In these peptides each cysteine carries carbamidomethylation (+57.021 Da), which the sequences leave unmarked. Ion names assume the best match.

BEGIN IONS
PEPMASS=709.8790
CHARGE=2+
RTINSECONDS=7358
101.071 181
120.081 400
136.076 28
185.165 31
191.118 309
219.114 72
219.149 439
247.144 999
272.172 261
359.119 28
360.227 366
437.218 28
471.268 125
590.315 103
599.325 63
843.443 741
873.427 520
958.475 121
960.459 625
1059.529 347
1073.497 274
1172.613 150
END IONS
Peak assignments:
y6: 590.32
y9 +PAD: 873.43
y9²⁺: 437.22
y10 +S: 960.46
y11 +V: 1059.53
y12 +I: 1172.61
b2 +VF: 247.14
b3 +I: 360.23
a2: 219.15
immonium F: 120.08
Proposed sequence: VFIVSPADGATVDK
How sure: 90%
Not ruled out: n/a
PTMs: none | Precursor error: -1.3 ppm | Explained intensity: 64% | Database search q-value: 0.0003 | Taxon: Pseudomonas putida | Neutral mass: 1417.743 Da | Residues the ladder does not order: V1-F2, P6-D8, G9-K14
Probably mixed in: AFQDDPFQAQPR, 2+, precursor 710.34. Ions: b2 219.11, y2 272.17, y4 471.27, y5 599.33, y7 843.44, y8 958.48, y9 1073.50

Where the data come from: Organism: Pseudomonas putida KT2440. Sample details: strain: PaW85 (KT2440 isogenic); material: whole cells; genotype: rluA deletion; medium: M9 glucose + casamino acids; time: mid-log phase. Proteolytic enzyme: trypsin. Mass spectrometer used: LTQ Orbitrap XL.